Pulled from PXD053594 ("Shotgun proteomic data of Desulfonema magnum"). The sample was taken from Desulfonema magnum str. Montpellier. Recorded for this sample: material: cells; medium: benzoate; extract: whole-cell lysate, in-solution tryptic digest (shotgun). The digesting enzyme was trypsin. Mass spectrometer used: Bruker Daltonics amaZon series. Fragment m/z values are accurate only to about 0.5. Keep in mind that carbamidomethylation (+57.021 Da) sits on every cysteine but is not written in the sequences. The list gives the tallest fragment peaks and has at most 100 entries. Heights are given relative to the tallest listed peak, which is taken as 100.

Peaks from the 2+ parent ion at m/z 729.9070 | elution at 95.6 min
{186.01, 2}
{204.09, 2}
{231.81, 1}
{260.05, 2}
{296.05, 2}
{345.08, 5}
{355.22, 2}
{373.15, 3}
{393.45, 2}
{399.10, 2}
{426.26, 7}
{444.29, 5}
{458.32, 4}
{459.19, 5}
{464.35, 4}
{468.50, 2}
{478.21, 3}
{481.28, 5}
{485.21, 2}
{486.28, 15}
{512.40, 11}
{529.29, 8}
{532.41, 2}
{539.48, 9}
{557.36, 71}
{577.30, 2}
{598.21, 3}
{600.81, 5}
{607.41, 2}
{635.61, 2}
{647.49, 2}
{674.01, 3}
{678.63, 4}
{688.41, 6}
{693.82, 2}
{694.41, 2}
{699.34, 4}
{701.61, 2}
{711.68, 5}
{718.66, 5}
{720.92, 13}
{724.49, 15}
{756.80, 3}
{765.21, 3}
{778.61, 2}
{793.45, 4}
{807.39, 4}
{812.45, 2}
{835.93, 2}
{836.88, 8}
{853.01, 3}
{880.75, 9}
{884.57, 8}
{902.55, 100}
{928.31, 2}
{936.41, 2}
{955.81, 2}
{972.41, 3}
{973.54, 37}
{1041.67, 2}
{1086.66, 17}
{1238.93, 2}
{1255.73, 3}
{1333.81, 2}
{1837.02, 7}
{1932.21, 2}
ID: MGALLAPGTTQLTGK (secure, 99%)
Modified residues: none | Formula: C63H111N17O20S | Calculated monoisotopic mass: 1457.7912 Da | Precursor mass error: +5.6 ppm | Cleavages seen: 7 of 14 | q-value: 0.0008 | Protein match: AMP-binding enzyme (dnm_063620, A0A975BRD5) | Protein positions: 103-117 | Neutral mass: 1457.799 Da
Ions assigned: {"204.09": "y2", "260.05": "b3", "355.22": "b4-H2O", "373.15": "b4", "458.32": "a5", "486.28": "b5", "529.29": "a6 or y5-NH3", "539.48": "b6-H2O", "557.36": "b6", "647.49": "y6", "720.92": "prec-H2O++", "812.45": "b9", "884.57": "y9-H2O", "902.55": "y9", "973.54": "y10", "1041.67": "b11", "1086.66": "y11", "1255.73": "b13"}